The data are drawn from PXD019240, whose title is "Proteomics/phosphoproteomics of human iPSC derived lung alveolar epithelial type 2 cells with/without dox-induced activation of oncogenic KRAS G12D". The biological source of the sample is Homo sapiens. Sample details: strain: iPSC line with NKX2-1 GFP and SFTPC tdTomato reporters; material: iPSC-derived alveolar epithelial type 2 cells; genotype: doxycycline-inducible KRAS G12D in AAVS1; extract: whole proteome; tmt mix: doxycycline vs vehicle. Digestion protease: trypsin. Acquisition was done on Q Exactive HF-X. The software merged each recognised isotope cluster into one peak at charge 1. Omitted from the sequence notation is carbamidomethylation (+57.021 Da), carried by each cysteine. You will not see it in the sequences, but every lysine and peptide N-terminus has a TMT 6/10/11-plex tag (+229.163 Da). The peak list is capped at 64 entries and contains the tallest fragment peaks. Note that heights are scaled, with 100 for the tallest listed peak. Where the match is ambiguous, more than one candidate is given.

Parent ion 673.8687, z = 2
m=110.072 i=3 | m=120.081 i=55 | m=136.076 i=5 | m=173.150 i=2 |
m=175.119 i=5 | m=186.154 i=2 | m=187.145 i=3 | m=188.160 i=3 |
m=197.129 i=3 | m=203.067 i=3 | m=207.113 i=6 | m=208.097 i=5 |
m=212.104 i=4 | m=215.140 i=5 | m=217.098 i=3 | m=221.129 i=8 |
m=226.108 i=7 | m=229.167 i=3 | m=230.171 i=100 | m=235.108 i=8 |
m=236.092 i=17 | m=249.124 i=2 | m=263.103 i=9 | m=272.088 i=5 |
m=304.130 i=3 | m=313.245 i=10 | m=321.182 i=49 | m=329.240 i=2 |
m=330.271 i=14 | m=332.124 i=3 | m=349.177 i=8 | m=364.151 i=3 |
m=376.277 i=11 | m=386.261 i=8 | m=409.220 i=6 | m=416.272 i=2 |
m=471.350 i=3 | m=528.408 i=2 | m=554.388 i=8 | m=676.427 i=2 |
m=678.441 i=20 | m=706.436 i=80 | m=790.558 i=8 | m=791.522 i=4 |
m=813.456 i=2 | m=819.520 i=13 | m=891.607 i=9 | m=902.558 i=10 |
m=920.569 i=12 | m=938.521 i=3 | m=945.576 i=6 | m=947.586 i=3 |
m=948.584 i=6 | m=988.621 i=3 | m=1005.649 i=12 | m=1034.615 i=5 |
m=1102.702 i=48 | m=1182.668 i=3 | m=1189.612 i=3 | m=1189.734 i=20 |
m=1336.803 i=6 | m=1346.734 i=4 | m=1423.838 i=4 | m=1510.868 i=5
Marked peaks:
| m/z | ion |
|---|---|
| 175.12 | y1 +R |
| 409.22 | y3 +YA |
| 329.24 | b1 +V |
| 416.27 | b2 +S |
| 676.43 | b4 +IF |
| 938.52 | b6 +FD |
| 1346.73 | prec |
| 120.08 | Imm-F |
| 136.08 | Imm-Y |
| 230.17 | intact tag |
Top candidate: VSIFFDYAR
Confidence: 0.90
Elemental formula: C62[13C]4H96N13[15N]O16 | Calculated monoisotopic mass: 1345.7233 Da | Precursor mass error: -0.4 ppm | Bonds covered: 5 of 8 | Protein: V-type proton ATPase subunit H (ATP6V1H, Q9UI12) | Position in protein: 108-116 | Residues whose order the peaks leave open: I3-F4, F5-D6, Y7-A8